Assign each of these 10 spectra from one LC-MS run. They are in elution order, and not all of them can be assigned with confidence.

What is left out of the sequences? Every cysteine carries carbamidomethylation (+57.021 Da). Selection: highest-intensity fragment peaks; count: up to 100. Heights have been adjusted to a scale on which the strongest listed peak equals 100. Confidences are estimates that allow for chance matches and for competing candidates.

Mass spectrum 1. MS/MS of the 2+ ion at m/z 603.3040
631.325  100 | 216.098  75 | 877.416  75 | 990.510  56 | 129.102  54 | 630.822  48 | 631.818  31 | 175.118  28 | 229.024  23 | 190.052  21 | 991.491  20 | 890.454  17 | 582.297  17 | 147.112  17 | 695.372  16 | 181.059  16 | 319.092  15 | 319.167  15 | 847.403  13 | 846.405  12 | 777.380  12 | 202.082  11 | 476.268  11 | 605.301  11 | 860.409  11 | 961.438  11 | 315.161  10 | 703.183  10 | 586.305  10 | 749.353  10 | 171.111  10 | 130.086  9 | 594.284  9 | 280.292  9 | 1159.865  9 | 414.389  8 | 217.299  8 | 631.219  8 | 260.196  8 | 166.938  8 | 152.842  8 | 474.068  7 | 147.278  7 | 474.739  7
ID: SQIGNTESELK
Match confidence: highly likely
Monoisotopic mass: 1204.5935 Da | Precursor error: -0.1 ppm | Matched intensity: 36% | From protein: Ganglioside-induced differentiation-associated protein 1 (GDAP1, Q8TB36) | Location: 162-172 | Order not fixed by the main ion series: S1-Q2, G4-E7, S8-E9
Labelled peaks: 129.102: y1-H2O, 130.086: y1-NH3, 147.112: y1, 216.098: b2, 260.196: y2, 476.268: y4, 860.409: y8-NH3, 877.416: y8, 990.510: y9

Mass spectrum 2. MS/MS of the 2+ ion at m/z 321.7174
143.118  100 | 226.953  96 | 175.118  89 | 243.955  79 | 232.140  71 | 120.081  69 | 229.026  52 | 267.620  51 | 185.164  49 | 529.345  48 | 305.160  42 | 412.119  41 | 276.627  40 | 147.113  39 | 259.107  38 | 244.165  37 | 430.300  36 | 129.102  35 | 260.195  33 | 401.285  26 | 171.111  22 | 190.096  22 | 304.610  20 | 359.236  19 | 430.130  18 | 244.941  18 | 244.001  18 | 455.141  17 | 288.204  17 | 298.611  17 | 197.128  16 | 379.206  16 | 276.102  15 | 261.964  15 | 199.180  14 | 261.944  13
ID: unidentified

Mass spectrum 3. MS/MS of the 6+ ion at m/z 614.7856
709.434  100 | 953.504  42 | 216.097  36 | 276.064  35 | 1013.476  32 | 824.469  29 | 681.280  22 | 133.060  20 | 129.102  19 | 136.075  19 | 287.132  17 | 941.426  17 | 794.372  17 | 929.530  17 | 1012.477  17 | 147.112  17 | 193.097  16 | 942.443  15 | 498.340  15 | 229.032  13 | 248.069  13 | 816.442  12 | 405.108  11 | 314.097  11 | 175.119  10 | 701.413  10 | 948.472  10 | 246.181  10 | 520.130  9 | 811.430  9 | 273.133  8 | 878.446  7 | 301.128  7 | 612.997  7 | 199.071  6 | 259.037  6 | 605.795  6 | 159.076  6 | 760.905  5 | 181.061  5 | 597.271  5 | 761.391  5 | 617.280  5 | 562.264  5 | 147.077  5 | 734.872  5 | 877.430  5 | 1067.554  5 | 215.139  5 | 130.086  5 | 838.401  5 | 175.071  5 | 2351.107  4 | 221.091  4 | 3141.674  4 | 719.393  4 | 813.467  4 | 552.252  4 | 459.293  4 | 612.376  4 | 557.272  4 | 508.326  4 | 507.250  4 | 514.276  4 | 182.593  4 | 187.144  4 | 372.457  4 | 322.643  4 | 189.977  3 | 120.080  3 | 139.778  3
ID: none found
Seems to contain ions of: DCEDPNPLIR [z=2] - 175.119: y1, 276.064: b2, 405.108: b3, 498.340: y4, 520.130: b4, 709.434: y6, 953.504: y8

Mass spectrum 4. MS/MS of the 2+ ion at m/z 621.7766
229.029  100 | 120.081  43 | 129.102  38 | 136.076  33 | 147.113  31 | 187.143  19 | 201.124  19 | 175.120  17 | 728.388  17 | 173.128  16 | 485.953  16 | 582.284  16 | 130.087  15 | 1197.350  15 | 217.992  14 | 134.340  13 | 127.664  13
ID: unknown

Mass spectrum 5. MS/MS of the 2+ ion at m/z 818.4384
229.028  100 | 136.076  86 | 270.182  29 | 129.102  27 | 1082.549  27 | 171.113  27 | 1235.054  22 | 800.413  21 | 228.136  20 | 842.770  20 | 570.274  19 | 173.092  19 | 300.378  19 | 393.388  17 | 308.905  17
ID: AVVVNAAQLASYSQSK
Match confidence: about even
Labelled peaks: 129.102: y1-H2O, 136.076: Y immonium, 171.113: b2, 270.182: b3, 1082.549: y10

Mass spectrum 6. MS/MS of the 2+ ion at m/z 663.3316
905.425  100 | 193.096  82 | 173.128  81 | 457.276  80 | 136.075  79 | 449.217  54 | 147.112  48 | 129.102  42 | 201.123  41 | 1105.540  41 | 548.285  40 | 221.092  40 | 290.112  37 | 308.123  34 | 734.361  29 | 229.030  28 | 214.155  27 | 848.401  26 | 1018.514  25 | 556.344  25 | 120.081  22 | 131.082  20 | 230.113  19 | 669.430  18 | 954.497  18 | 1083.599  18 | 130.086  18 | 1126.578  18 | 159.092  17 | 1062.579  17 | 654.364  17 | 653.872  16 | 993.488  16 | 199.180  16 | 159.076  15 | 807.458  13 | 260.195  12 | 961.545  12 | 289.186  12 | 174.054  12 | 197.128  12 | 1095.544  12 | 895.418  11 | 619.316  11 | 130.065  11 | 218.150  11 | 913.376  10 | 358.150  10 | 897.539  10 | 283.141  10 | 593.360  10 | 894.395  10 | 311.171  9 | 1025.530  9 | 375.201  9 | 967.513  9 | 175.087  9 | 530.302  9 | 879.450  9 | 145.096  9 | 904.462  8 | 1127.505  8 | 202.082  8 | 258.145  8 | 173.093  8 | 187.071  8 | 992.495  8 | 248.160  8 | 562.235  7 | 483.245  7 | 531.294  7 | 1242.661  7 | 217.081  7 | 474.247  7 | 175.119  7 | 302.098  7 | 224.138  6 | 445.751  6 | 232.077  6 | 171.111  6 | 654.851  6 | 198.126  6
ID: unassigned
Seems to contain ions of: GYSLGNWVCAAK [z=2] - 147.112: y1, 218.150: y2, 221.092: b2, 289.186: y3, 308.123: b3, 449.217: y4, 548.285: y5, 734.361: y6, 905.425: y8, 1018.514: y9, 1105.540: y10

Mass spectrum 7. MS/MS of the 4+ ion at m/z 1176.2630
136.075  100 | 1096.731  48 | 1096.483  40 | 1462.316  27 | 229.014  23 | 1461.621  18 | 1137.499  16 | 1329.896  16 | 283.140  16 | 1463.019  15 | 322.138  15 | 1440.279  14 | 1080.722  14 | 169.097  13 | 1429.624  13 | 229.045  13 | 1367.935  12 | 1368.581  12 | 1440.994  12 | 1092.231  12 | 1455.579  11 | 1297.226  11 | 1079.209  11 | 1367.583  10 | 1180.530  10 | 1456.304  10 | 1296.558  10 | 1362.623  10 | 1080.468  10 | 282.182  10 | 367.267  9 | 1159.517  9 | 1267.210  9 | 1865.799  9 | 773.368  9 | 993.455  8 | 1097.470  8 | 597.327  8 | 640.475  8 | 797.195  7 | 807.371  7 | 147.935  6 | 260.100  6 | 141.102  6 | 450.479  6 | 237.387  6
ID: unidentified

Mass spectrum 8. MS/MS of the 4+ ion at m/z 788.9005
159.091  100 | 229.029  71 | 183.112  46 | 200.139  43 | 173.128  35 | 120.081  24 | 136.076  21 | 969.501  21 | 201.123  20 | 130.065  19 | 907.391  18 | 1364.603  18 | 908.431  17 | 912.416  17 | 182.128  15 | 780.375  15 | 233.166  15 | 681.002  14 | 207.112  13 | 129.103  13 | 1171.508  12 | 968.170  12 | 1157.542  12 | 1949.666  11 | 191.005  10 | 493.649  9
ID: no peptide assigned

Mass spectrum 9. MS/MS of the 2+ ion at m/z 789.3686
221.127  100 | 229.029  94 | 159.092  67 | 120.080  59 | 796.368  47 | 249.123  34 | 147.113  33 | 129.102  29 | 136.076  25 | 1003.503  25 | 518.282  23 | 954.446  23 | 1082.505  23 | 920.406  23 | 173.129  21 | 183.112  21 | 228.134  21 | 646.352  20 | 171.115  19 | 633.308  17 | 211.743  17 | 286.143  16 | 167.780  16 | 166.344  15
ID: TFTFDAVYDWNAK
Match confidence: highly likely
Monoisotopic mass: 1576.7198 Da | Precursor error: +1.8 ppm | Matched intensity: 60% | From protein: Kinesin-like protein KIF3B (KIF3B, O15066) | Location: 56-68 | Order not fixed by the main ion series: T1-F2, T3-V7, W10-A12
Labelled peaks: 120.080: F immonium, 129.102: y1-H2O, 136.076: Y immonium, 147.113: y1, 159.092: W immonium, 171.115: internal-AV, 221.127: a2, 249.123: b2, 286.143: internal-DAV, 518.282: y4, 633.308: y5, 796.368: y6

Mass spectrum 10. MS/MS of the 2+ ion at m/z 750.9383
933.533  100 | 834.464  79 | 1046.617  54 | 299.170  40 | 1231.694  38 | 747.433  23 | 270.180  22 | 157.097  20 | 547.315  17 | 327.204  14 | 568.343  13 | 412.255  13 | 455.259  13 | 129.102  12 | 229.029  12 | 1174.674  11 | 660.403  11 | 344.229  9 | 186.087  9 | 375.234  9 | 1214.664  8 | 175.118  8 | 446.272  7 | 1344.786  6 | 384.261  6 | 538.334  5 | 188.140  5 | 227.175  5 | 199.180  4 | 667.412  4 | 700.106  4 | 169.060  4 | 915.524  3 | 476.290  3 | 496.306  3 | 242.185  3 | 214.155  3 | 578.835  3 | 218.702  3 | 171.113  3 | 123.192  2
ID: GVLGTITAVVKTEGR
Match confidence: less likely
Labelled peaks: 129.102: a2, 157.097: b2, 175.118: y1, 242.185: a3, 270.180: b3, 327.204: b4, 578.835: y11-H2O²⁺, 1174.674: y11, 1214.664: y12-NH3, 1231.694: y12, 1344.786: y13

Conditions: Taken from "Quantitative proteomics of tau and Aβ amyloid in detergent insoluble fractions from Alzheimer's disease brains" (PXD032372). Taxon: Homo sapiens. Conditions of this sample: material: frontal cortex; clinical group: Alzheimer's disease. Proteolysis was carried out with trypsin. Mass spectrometer: Orbitrap Eclipse. Fragmentation method: HCD.